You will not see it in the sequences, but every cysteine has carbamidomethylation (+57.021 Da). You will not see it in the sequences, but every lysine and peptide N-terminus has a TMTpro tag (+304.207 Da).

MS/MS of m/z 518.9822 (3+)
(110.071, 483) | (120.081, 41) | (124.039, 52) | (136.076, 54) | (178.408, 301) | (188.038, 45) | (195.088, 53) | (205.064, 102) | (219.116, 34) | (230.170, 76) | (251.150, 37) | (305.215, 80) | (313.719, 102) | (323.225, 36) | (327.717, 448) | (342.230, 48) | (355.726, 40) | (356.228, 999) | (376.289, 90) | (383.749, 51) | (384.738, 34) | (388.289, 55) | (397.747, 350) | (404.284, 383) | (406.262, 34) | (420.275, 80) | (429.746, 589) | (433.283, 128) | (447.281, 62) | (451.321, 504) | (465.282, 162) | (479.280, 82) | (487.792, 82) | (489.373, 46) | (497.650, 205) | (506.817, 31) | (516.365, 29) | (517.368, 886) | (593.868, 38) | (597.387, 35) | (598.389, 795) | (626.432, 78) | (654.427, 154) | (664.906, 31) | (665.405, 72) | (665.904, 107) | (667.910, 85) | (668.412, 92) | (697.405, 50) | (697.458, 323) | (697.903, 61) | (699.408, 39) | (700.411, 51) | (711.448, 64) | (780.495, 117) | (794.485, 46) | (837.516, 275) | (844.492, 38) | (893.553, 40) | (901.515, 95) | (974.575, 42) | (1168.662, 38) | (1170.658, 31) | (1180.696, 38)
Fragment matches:
451.32 → y1
598.39 → y2
697.46 → y3
844.49 → y4
901.52 → y5
404.28 → b1
517.37 → b2
654.43 → b3
327.72 → b3^2+
711.45 → b4
356.23 → b4^2+
429.75 → b5^2+
479.28 → b6^2+
780.50 → y4-CH4SO
837.52 → y5-CH4SO
974.58 → y6-CH4SO
794.49 → b5-CH4SO
893.55 → b6-CH4SO
376.29 → a1
489.37 → a2
626.43 → a3
497.65 → precursor-CH4SO^3+
195.09 → int HG
205.06 → int GM[Oxidation]
251.15 → int LH
110.07 → imm(H)
120.08 → imm(F)
305.22 → whole tag
Putative peptide: VLHGM[Oxidation]VFK
Reliability: 99%
Alternative assignments: -
Monoisotopic mass: 1553.9249 Da; Backbone bonds with an ion: 7 of 7; Protein match: T-complex protein 1 subunit theta (CCT8, P50990); Taxon: Homo sapiens; Measured neutral mass: 1553.925 Da

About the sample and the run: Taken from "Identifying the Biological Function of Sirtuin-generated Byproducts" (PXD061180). The sample was taken from Homo sapiens. The study asks whether O-acetyl-ADP-ribose, a byproduct of sirtuin deacetylation, and related metabolites bind proteins. HCT116 cell lysates were treated with water or each metabolite, heated over a temperature gradient, and the soluble proteome was quantified in one TMTpro multiplex using a proteome integral solubility (PISA) assay. The runs are basic reversed-phase fractions of that single multiplex. Digestion of the proteins employed trypsin. MS2 spectra: HCD, acquired on Orbitrap Fusion Lumos.